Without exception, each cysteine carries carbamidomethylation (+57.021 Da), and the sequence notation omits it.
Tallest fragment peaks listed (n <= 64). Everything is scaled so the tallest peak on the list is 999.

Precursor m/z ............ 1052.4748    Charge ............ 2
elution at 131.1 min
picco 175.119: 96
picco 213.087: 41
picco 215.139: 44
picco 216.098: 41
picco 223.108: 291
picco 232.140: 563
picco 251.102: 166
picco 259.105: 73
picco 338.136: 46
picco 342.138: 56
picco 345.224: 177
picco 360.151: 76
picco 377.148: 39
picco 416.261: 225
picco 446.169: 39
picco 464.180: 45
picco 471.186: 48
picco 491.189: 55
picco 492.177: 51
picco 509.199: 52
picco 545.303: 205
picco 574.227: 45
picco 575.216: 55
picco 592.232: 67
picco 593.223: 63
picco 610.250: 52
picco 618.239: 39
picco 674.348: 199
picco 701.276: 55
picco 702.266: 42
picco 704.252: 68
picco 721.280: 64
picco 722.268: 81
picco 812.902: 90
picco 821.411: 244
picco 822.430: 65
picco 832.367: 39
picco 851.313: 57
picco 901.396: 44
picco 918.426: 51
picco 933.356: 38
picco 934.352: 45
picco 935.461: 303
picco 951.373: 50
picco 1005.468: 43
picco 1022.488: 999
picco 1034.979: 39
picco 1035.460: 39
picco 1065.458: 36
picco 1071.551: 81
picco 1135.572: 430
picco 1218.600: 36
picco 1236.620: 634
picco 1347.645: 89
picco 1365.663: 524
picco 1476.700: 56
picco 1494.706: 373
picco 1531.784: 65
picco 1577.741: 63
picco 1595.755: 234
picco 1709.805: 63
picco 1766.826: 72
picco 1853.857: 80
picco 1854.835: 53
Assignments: 1022.49 y9 | 1236.62 y11 | 232.14 y2 | 1365.66 y12 | 1135.57 y10 | 1494.71 y13 | 935.46 y8 | 223.11 a2 | 821.41 y7 | 1595.76 y14 | 416.26 y4 | 545.30 y5 | 674.35 y6 | 345.22 y3 | 251.10 b2 | 175.12 y1 | 1347.65 y12-18 | 722.27 b7-17 | 1853.86 y17 | 360.15 int(SGNT) | 259.11 int(SGN) | 1766.83 y16 | 592.23 b6-18 | 721.28 b7-18 | 593.22 b6-17 | 1577.74 y14-18 | 1709.81 y15 | 1476.70 y13-18 | 491.19 b5-18 | 509.20 b5 | 610.25 b6 | 492.18 b5-17 | 918.43 y8-17 | 951.37 b9-18 | 338.14 b3 | 215.14 int(TL) | 1005.47 y9-17 | 216.10 int(NT) | 377.15 b4-18 | 1218.60 y11-18
Best candidate: SYSGNTEETLSNFEEAIGR
Match probability: 99%
Chemical formula: C88H134N24O36
Precursor mass error: -2.0 ppm
Bonds covered: 17 of 18
Source protein: Bifunctional phosphoglucose/phosphomannose isomerase (aq_750, O66954)
Residues: 80-98
Species: Aquifex aeolicus
Measured neutral mass: 2102.935 Da
Cleavage: one end was not made by the enzyme

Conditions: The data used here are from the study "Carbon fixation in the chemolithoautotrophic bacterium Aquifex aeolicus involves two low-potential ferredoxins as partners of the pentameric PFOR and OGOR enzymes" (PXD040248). Sample species: Aquifex aeolicus. Conditions of this sample: strain: VF5; material: cells; medium: SME mineral medium with thiosulfate under H2/CO2; time: late exponential phase; extract: total protein extract (5% SDS), S-Trap digestion. The sample was digested using trypsin. Mass spectrometer Q Exactive, fragmentation HCD.